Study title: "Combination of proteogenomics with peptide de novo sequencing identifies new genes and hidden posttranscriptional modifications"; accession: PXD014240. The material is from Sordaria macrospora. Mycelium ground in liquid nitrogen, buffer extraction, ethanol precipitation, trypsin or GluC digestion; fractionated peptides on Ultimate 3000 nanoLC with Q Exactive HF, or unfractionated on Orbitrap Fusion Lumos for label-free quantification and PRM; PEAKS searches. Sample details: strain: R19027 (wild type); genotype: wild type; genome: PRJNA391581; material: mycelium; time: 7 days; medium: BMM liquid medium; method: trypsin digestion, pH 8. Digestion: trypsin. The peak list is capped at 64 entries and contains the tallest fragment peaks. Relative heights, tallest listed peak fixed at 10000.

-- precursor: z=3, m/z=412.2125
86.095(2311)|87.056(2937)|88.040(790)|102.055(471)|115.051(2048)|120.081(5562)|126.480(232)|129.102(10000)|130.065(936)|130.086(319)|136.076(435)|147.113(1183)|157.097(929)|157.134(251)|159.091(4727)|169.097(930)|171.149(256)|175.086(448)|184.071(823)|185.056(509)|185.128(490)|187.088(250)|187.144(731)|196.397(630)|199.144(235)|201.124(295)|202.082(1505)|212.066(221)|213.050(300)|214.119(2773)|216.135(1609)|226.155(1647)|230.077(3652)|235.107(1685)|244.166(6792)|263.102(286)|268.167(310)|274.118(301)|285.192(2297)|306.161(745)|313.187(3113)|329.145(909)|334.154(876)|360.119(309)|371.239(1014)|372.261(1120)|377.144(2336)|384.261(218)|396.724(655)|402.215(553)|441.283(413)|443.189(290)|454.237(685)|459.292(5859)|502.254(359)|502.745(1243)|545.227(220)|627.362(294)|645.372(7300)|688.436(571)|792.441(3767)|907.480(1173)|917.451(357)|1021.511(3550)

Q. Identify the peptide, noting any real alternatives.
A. GGVNDFWSKPK - firm

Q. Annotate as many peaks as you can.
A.
  129.10 y1-H2O
  645.37 y5
  244.17 y2
  459.29 y4
  120.08 immonium F
  159.09 immonium W
  792.44 y6
  230.08 int ND
  1021.51 y8
  313.19 int SKP
  87.06 a2
  214.12 b3
  377.14 int NDF
  115.05 b2
  235.11 int DF-CO
  226.16 y2-H2O
  216.14 int SK
  202.08 int ND-CO
  502.75 y8-NH3++
  147.11 y1
  372.26 y3
  157.10 int GV
  329.15 int VND
  334.15 int FW
  88.04 immonium D
  306.16 int FW-CO
  454.24 y7++
  396.72 y6++
  402.22 int WSK
  441.28 y4-H2O
  502.25 y8-H2O++
  130.09 y1-NH3
  274.12 int WS
  627.36 y5-H2O
  443.19 b5
  263.10 int DF

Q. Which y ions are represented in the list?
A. y1, y2, y3, y4, y5, y6, y7 and y8.

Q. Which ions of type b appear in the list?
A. b2, b3 and b5.